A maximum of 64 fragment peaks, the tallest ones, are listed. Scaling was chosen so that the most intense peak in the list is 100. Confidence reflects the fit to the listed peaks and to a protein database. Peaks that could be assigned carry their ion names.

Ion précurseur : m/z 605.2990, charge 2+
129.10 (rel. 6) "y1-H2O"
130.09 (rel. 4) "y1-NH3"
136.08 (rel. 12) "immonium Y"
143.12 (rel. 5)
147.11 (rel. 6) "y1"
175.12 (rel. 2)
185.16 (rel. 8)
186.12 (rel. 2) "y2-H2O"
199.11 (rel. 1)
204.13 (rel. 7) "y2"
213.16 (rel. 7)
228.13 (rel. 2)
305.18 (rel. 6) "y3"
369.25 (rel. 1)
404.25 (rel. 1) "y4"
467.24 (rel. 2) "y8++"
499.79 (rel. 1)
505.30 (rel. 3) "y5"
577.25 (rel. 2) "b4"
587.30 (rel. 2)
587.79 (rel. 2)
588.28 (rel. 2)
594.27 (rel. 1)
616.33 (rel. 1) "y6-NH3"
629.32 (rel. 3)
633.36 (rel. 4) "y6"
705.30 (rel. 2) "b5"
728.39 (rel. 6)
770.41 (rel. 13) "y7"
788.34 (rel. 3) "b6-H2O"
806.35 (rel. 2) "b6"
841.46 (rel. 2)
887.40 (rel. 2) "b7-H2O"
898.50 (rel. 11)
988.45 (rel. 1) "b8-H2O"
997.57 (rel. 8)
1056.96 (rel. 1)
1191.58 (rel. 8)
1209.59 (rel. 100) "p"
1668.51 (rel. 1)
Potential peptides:
* [Formyl]-TFYHQTVTGK | fair
* T[Formyl]FYHQTVTGK | speculative
The doubt is over which residue is modified.

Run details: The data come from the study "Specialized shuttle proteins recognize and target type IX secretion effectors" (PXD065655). The sample derives from Flavobacterium johnsoniae. Conditions of this sample: strain: CJ1827 (streptomycin-resistant derivative of ATCC 17061); material: cell lysate; medium: Casitone Yeast Extract (CYE); extract: anti-GFP co-immunoprecipitation after DSSO cross-linking. Proteins were digested with trypsin. Instrument | Q Exactive Plus. These are deconvoluted peaks, so an ion of higher charge, the precursor included, can appear at its 1+ m/z.